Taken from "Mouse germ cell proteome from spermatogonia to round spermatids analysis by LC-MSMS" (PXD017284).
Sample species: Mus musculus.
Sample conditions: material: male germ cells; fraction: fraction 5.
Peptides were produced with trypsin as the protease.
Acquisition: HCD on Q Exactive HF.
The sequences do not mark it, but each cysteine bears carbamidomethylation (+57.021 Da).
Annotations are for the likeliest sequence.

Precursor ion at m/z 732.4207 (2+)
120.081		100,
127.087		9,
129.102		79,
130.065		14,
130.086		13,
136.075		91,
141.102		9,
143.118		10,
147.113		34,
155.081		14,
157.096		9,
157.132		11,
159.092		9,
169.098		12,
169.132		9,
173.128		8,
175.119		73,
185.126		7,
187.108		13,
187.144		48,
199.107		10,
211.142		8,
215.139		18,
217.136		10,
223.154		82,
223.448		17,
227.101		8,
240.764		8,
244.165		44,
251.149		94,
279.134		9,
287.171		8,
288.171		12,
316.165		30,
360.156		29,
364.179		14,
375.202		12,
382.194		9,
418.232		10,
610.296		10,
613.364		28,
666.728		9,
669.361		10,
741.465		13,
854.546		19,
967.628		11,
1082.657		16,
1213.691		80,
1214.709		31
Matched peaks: 251.149 b2+, 223.154 a2+, 1213.691 y10+, 175.119 y1+, 360.156 internal LMD, 613.364 y5+, 854.546 y7+, 1082.657 y9+, 364.179 b3-H2O+, 741.465 y6+, 967.628 y8+, 610.296 b5+, 382.194 b3+
Proposed peptide: HLMDLLKPELVR
How sure: near certain, 99%
Formula: C66H114N18O17S | Precursor mass error: -4.2 ppm | Explained intensity: 39% | Backbone bonds with an ion: 7 of 11 | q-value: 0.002 | Observed mass: 1462.827 Da | Stretches of unproven order: H1-L2, P8-V11